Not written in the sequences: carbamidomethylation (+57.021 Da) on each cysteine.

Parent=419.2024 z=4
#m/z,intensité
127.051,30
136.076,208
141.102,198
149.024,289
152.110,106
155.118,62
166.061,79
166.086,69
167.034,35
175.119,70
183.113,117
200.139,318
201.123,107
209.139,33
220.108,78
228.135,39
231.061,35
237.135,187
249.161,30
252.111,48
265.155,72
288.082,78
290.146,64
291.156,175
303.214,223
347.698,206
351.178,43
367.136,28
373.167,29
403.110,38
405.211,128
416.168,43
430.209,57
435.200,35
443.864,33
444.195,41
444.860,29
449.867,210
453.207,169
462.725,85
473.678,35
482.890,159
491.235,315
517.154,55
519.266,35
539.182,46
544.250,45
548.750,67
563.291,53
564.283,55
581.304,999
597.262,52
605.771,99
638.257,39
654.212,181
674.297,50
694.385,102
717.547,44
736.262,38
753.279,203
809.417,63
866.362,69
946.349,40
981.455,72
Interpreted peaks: 303.214: y2 +RK, 152.110: y2^2+, 581.304: y4 +YD, 291.156: y4^2+, 694.385: y5 +I, 347.698: y5^2+, 809.417: y6 +D, 405.211: y6^2+, 462.725: y7^2+ +D, 981.455: y8 +G, 491.235: y8^2+, 548.750: y9^2+ +N(deam), 605.771: y10^2+ +N, 674.297: y11^2+ +H, 449.867: y11^3+, 482.890: y12^3+ +V, 228.135: b2 +NL, 563.291: y4-18, 564.283: y4-17, 597.262: y10-17^2+, 200.139: a2, 209.139: VH-28 internal, 231.061: DD internal, 237.135: VH internal, 252.111: HN internal, 288.082: N(deam)GD internal, 351.178: VHN internal, 367.136: HNN(deam) internal, 403.110: N(deam)GDD internal, 435.200: YDR internal, 136.076: imm(Y)
Shortlist:
  NLVHNN(deam)GDDIYDRK (good, 95%)
Calculated mass: 1672.7805 Da
Bonds covered: 10 of 13
Precursor neutral mass: 1672.780 Da
Residues whose order the peaks leave open: N1-L2, Y11-D12, R13-K14

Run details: Species of origin: Plasmodium berghei anka. Sample conditions: strain: ANKA; extract: immunoprecipitation (on-bead digest). Spectra were acquired on Q Exactive HF.